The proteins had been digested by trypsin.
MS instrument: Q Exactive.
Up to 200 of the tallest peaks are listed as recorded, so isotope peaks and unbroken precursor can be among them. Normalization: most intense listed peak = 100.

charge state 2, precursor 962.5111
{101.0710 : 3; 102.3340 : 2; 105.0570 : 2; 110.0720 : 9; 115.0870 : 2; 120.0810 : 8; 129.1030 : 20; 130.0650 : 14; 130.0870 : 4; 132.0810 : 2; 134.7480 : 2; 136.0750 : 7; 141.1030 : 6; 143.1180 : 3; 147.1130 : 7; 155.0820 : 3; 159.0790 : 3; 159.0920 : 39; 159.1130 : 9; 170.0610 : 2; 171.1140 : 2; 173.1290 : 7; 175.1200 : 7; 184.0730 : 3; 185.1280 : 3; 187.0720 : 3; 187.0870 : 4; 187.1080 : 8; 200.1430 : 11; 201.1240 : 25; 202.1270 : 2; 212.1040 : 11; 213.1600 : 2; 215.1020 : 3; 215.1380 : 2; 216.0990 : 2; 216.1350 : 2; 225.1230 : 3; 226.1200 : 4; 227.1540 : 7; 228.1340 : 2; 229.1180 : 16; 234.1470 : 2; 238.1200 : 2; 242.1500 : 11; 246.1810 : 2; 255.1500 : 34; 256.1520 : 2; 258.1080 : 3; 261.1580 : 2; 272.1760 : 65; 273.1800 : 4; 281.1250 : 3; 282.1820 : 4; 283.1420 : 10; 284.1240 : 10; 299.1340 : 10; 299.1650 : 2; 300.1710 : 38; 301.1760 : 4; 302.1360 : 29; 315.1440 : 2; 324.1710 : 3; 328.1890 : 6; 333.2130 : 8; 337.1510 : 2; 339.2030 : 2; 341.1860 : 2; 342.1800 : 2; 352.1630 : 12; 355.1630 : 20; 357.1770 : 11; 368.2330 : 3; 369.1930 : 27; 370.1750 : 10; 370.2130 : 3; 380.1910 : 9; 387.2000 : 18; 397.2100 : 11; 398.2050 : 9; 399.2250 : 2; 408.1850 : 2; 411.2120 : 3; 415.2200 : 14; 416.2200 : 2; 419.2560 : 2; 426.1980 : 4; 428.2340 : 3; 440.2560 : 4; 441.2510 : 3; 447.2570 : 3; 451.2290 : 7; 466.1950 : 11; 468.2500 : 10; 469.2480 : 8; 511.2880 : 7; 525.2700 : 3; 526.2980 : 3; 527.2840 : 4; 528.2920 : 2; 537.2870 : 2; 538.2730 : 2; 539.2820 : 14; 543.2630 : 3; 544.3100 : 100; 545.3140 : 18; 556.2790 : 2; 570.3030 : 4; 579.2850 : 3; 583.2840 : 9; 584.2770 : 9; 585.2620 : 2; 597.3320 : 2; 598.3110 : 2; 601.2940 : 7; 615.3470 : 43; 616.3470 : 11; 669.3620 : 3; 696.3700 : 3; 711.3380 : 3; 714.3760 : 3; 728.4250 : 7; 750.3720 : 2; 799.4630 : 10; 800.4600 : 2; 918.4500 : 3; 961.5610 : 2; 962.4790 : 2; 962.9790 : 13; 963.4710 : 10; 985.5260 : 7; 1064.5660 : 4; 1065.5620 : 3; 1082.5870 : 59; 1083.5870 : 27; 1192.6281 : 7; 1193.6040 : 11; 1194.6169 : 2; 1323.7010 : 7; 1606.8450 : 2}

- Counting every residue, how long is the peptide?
  Length: 18 residues.

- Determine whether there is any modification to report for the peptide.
  None to report.

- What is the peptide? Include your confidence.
  1. WLSVDIQPGEAIAPNSVK, confident, 99%

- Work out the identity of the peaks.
  147.1130 y1, 246.1810 y2, 333.2130 y3, 447.2570 y4, 544.3100 y5, 615.3470 y6, 728.4250 y7, 799.4630 y8, 985.5260 y10, 1082.5870 y11, 1323.7010 y13, 300.1710 b2, 387.2000 b3, 601.2940 b5, 714.3760 b6, 129.1030 y1-H2O, 130.0870 y1-NH3, 526.2980 y5-H2O, 527.2840 y5-NH3, 597.3320 y6-H2O, 598.3110 y6-NH3, 1064.5660 y11-H2O, 1192.6281 y12-H2O, 1193.6040 y12-NH3, 1606.8450 y16-H2O, 369.1930 b3-H2O, 468.2500 b4-H2O, 583.2840 b5-H2O, 696.3700 b6-H2O, 272.1760 a2, 155.0820 int(PG), 159.1130 int(SV-CO), 173.1290 int(LS-CO), 185.1280 int(AI), 187.0720 int(GE), 187.1080 int(SV), 201.1240 int(LS), 212.1040 int(PN), 215.1020 int(VD), 226.1200 int(QP), 229.1180 int(DI), 242.1500 int(IQ), 258.1080 int(GEA), 281.1250 int(PNS-H2O), 282.1820 int(IAP), 284.1240 int(PGE), 299.1340 int(PNS), 302.1360 int(SVD), 339.2030 int(IQP), 355.1630 int(PGEA), 357.1770 int(DIQ), 398.2050 int(PNSV), 415.2200 int(LSVD), 539.2820 int(PGEAIA), 101.0710 imm Q, 159.0920 imm W, 202.1270 int(LS) isotope, 273.1800 a2 isotope, 301.1760 b2 isotope, 416.2200 int(LSVD) isotope, 528.2920 y5-NH3 isotope, 545.3140 y5 isotope, 616.3470 y6 isotope, 800.4600 y8 isotope, 1065.5620 y11-H2O isotope, 1083.5870 y11 isotope, 1194.6169 y12-NH3 isotope

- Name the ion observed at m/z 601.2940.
  Ion b5 is the peak at m/z 601.2940: the first 5 residues (WLSVD), charge 1+.

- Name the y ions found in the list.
  y1, y2, y3, y4, y5, y6, y7, y8, y10, y11 and y13.